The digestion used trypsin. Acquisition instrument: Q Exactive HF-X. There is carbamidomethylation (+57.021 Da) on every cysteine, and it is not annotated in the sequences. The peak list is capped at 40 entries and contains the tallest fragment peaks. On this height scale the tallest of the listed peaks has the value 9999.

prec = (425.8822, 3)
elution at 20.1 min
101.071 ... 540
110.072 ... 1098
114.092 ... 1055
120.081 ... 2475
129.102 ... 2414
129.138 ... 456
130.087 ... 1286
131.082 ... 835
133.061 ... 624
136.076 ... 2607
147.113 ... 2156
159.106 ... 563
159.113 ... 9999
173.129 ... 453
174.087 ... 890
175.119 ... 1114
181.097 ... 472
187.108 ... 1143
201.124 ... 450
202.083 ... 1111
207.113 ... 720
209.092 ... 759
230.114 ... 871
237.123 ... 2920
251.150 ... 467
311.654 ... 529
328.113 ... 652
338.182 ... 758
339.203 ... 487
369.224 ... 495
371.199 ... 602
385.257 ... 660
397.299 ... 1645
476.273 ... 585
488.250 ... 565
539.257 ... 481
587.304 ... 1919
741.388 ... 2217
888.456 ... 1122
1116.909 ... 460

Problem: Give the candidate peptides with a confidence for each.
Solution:
  SVNSFGAHDTLK (prob. 99%)

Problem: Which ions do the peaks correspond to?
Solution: H immonium 110.072, F immonium 120.081, y1-H2O 129.102, y1-NH3 130.087, y1 147.113, a2 159.113, int NS-CO 174.087, b2 187.108, int NS 202.083, y7(2+) 371.199, y4 476.273, y9(2+) 488.250, y7 741.388, y8 888.456